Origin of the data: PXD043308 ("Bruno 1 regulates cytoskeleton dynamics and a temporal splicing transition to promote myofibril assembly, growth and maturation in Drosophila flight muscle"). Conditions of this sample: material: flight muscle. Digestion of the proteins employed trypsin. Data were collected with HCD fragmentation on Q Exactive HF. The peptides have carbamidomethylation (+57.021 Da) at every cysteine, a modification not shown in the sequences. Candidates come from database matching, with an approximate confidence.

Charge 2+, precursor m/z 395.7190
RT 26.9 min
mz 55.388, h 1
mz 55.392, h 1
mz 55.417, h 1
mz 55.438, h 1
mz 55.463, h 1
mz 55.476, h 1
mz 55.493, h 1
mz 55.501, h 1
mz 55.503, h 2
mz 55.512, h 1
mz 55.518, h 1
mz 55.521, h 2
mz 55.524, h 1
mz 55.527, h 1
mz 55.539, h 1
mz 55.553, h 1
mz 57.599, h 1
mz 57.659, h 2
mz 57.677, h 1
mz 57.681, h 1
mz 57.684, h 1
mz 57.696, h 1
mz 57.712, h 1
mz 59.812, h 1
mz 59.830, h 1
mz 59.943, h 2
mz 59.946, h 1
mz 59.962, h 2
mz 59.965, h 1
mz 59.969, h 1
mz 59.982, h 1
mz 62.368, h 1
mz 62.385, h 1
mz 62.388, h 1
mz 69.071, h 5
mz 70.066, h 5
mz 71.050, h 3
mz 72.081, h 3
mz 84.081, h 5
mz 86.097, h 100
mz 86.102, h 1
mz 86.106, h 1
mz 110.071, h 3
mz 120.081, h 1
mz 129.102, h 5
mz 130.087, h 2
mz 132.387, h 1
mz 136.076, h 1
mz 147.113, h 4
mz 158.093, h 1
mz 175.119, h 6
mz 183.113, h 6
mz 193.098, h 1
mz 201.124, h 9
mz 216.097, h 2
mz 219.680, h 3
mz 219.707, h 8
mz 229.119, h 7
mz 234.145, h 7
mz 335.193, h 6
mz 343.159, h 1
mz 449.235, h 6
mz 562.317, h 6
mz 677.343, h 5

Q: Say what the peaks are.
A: 147.113 y1, 234.145 y2, 335.193 y3, 449.235 y4, 562.317 y5, 677.343 y6, 229.119 b2, 129.102 y1-H2O, 130.087 y1-NH3, 201.124 a2, 216.097 internal NT, 343.159 internal DIN, 84.081 K-NH3 immonium, 86.097 L/I immonium

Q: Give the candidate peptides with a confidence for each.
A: IDINTSK
Confidence in the match: 99%

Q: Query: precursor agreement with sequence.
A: The calculated m/z is 395.7189, so the error is +0.3 ppm.

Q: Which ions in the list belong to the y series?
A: y1, y2, y3, y4, y5 and y6.

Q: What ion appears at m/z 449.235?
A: That's y4 at m/z 449.235, in other words the last 4 residues (NTSK), charge 1+.